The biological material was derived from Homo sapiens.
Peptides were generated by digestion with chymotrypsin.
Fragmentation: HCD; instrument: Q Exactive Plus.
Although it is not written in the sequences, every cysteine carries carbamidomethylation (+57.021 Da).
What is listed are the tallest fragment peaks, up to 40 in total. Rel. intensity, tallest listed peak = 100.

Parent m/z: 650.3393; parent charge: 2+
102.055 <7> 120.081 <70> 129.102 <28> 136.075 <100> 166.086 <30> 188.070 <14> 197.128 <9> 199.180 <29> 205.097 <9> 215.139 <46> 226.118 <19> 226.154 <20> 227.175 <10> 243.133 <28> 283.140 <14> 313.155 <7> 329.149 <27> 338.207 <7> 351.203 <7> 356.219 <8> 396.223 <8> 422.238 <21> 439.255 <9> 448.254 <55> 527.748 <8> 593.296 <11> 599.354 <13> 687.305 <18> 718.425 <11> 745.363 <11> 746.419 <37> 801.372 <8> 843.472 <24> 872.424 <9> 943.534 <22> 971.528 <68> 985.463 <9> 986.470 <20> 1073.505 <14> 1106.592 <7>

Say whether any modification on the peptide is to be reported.
Modifications to report: none.

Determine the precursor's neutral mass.
Applying (m/z − 1.00728) × 2 yields 1298.664 Da.

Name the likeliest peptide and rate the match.
1) IITRDFPQYF, 99%

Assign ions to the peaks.
imm(F) at 120.081 | imm(Y) at 136.075 | y1 at 166.086 | internal-IT-H2O at 197.128 | a2 at 199.180 | internal-IT at 215.139 | internal-PQ at 226.118 | b2 at 227.175 | y2 at 329.149 | b7^2+ at 422.238 | b5 at 599.354 | a6 at 718.425 | b6 at 746.419 | b7 at 843.472 | a8 at 943.534 | b8 at 971.528 | y8 at 1073.505

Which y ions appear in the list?
y1, y2 and y8.

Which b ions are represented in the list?
b2, b5, b6, b7 and b8.

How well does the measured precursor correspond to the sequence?
m/z calculated: 650.3402. Resulting error: -1.4 ppm.